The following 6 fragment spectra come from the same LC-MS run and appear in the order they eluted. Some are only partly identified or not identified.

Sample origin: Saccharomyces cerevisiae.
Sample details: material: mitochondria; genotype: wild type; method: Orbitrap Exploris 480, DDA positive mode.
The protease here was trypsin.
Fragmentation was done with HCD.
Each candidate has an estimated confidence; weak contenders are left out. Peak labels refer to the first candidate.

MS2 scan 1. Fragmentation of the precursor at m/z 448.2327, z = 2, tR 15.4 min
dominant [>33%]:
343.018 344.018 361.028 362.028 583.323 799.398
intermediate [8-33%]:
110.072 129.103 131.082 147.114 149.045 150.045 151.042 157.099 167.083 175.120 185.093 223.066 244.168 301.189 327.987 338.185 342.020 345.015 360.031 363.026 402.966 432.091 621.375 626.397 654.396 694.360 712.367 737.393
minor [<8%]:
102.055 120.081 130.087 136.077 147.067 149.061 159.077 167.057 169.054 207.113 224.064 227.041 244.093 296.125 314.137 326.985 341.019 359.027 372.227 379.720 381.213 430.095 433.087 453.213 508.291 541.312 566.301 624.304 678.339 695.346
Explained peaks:
147.114 y1 +K
381.213 y3 +YA
624.304 y5 +NE
737.393 y6 +L
159.077 b2 +SA
129.103 y1-H2O
130.087 y1-NH3
131.082 a2
244.168 a3
102.055 immonium E
136.077 immonium Y
Rank 1: SALNEYAK (possible)

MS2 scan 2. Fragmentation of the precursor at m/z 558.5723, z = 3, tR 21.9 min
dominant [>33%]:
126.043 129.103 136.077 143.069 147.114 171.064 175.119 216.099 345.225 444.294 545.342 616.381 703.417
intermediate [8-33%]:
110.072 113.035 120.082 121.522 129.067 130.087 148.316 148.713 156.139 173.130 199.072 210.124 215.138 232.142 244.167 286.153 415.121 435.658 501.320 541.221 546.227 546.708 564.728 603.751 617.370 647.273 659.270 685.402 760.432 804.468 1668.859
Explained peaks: no assignments
Rank 1: unassigned

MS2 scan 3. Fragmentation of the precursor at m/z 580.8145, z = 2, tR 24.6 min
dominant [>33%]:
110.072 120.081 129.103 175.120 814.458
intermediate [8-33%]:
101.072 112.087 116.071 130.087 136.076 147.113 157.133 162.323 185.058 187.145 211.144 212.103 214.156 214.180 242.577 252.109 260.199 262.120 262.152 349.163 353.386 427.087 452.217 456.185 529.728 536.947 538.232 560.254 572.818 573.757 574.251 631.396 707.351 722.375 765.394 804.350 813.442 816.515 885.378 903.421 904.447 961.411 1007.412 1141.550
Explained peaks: no assignments
Rank 1: not identified

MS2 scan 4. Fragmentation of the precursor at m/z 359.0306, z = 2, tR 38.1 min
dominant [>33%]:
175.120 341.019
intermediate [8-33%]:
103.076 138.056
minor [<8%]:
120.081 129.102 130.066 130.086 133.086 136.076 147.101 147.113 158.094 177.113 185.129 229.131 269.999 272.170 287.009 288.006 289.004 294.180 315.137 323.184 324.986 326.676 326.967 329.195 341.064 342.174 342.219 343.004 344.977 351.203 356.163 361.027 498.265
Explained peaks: no assignments
Rank 1: no peptide assigned

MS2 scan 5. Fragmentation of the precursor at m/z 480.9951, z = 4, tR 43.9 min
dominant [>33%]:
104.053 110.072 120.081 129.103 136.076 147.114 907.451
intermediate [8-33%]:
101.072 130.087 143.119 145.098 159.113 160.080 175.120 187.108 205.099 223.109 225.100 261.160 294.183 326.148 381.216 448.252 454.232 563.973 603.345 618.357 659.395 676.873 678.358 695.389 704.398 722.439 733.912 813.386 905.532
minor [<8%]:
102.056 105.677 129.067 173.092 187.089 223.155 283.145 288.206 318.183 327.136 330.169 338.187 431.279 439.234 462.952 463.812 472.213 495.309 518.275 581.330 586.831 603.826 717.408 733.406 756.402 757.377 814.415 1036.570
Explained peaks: no assignments
Rank 1: no peptide assigned

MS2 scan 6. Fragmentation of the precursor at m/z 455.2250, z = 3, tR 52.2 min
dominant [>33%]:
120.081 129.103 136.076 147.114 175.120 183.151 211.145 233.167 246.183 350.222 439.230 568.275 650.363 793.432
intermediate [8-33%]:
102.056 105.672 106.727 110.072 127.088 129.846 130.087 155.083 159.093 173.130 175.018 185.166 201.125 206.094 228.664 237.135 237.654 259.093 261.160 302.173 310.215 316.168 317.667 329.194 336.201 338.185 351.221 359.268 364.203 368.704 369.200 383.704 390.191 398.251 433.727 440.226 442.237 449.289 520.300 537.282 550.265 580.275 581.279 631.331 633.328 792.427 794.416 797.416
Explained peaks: no assignments
Rank 1: unidentified